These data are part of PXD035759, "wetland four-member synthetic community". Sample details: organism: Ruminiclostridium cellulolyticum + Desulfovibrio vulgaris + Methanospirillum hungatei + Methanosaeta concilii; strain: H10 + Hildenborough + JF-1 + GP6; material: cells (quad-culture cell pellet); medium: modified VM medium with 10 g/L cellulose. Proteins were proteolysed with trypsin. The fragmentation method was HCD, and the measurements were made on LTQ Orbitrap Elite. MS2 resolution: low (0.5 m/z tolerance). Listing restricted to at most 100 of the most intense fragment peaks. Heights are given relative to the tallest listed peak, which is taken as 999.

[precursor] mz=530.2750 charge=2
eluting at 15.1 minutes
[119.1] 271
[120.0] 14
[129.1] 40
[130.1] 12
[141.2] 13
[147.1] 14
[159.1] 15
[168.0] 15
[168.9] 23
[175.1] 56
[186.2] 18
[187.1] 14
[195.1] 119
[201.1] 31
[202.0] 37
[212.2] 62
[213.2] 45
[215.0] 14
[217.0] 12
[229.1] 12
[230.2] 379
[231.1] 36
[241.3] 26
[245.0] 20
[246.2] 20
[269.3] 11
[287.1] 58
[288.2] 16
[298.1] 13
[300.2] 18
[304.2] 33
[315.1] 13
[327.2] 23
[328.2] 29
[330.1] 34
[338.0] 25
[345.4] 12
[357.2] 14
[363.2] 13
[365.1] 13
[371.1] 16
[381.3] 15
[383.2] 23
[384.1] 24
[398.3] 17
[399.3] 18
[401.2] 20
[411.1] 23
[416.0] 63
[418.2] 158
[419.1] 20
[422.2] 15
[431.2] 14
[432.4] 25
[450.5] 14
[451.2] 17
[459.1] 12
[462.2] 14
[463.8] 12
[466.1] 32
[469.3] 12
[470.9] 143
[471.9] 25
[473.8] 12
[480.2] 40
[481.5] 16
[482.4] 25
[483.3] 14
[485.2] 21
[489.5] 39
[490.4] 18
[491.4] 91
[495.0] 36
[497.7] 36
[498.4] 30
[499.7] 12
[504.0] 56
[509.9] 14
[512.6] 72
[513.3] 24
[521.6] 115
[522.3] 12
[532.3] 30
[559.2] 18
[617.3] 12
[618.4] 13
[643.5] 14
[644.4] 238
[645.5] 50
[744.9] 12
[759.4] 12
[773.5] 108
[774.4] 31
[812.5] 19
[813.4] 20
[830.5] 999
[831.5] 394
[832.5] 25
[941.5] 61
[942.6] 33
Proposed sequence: TQGELLNER, 0.99
PTMs: none; Molecular formula: C43H74N14O17; Monoisotopic mass: 1058.5356 Da; Precursor error: -0.2 ppm; Explained intensity: 57%; Bond coverage: 6 of 8; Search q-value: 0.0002; Taxon: Ruminiclostridium cellulolyticum; Observed mass: 1058.535 Da; Residues the ladder does not order: T1-Q2
Explained peaks:
mz,ion
175.1,y1
202.0,a2
212.2,b2-H2O
230.2,b2
304.2,y2
401.2,y3-NH3
418.2,y3
419.1,y3 isotope
470.9,y8-H2O²⁺
521.6,prec-H2O²⁺
644.4,y5
645.5,y5 isotope
773.5,y6
774.4,y6 isotope
830.5,y7
831.5,y7 isotope
941.5,y8-NH3
942.6,y8-NH3 isotope